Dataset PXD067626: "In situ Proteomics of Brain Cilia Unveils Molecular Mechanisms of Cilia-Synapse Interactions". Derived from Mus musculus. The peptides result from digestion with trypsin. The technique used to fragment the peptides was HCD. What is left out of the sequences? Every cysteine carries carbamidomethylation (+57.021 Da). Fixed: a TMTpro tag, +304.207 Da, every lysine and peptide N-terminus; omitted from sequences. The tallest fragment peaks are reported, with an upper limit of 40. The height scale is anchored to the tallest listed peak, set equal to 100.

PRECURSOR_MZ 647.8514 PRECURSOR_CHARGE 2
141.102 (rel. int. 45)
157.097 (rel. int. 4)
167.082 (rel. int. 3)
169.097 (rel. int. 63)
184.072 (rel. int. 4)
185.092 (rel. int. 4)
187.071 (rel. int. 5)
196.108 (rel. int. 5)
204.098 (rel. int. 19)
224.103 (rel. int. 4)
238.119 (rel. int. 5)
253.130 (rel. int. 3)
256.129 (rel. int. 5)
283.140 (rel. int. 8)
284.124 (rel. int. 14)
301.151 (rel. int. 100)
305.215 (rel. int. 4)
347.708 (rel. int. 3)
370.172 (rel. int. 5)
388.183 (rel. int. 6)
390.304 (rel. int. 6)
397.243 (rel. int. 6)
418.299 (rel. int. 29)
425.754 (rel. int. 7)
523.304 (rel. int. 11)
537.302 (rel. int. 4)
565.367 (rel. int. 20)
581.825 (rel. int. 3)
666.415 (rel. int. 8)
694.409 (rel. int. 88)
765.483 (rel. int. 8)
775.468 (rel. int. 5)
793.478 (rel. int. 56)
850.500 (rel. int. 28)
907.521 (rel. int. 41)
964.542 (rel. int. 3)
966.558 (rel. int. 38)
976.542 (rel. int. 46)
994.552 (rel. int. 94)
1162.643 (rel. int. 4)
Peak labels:
- 141.102: internal PA-28
- 157.097: internal VG
- 167.082: internal SP-18
- 169.097: internal PA
- 185.092: internal SP
- 187.071: y2-17
- 204.098: y2
- 238.119: internal SPA-18
- 256.129: internal SPA
- 283.140: y3-18
- 284.124: y3-17
- 301.151: y3
- 305.215: intact tag
- 370.172: y4-18
- 388.183: y4
- 390.304: a1
- 418.299: b1
- 565.367: b2
- 666.415: a3
- 694.409: b3
- 765.483: a4
- 775.468: b4-18
- 793.478: b4
- 850.500: b5
- 907.521: b6
- 966.558: a7
- 976.542: b7-18
- 994.552: b7
- 1162.643: b9
Peptide: LFEVGGSPAN
Estimated confidence: confident, 99%
Modified residues: only the fixed ones
Molecular formula: C52[13C]7H92N12[15N]2O18
Share of listed intensity explained: 94%
Bond coverage: 9 of 9
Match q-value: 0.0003
Order taken from the database: none